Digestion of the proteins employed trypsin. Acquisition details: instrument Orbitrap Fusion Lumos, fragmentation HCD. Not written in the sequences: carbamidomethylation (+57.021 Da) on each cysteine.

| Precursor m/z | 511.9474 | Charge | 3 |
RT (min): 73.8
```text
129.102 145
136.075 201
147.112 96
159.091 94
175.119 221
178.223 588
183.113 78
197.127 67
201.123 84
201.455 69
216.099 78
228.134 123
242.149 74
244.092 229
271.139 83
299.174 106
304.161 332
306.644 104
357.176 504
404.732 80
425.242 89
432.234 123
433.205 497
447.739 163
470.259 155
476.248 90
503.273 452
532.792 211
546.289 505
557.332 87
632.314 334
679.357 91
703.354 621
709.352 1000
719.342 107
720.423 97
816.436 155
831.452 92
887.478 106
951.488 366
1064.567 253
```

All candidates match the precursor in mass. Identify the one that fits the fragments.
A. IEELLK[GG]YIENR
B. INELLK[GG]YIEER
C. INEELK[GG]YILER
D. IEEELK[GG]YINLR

Option B.

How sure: 99%
Peak assignments:
ion	m/z
y5	709.352
y4	546.289
b3	357.176
y3	433.205
y6	951.488
y2	304.161
y7	1064.567
int(NE)	244.092
y1	175.119
y7++	532.792
immonium Y	136.075
b4	470.259
b2	228.134
y6++	476.248
b6-NH3++	404.732
int(NE-CO)	216.099